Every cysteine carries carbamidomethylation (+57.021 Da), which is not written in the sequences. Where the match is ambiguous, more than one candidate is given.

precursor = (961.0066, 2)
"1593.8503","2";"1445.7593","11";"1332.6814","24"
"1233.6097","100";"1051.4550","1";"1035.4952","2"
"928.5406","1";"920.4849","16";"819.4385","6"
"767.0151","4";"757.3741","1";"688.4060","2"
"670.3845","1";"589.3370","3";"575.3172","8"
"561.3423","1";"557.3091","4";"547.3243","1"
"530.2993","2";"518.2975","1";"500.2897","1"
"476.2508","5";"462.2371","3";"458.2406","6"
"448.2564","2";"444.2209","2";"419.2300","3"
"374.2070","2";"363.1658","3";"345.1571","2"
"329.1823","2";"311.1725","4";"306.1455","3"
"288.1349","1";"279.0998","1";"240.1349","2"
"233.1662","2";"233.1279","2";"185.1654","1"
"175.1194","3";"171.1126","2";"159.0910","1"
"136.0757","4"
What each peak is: y1+ (175.1194), y7+ (819.4385), y8+ (920.4849), y11+ (1233.6097), y12+ (1332.6814), y13+ (1445.7593), b2+ (171.1126), b4+ (329.1823), b5+ (476.2508), b6+ (589.3370), b7+ (688.4060), b3-H2O+ (240.1349), b4-H2O+ (311.1725), b5-H2O+ (458.2406), b7-H2O+ (670.3845), a5+ (448.2564), a6+ (561.3423), int SAF-H2O (288.1349), int SAF (306.1455), int ISAF (419.2300), immonium Y (136.0757)
Best hit: GISAFIVPTDTPGYEVVR (prob. 0.99)
Modifications: none
Molecular formula: C88H137N21O27
Theoretical neutral mass: 1919.9993 Da
Precursor mass error: -0.3 ppm
Bonds covered: 8 of 17
Precursor neutral mass: 1919.999 Da
Residues the ladder does not order: G1-I2, S3-A4, P8-D10, P12-V17

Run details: The sample was prepared from Pseudomonas aeruginosa BWHPSA046. Sample details: strain: PAO1; material: total cell lysate; extract: streptavidin enrichment of desthiobiotin-clicked proteins. The peptides result from digestion with trypsin. MS used: Q Exactive Plus. These are deconvoluted peaks, so an ion of higher charge, the precursor included, can appear at its 1+ m/z.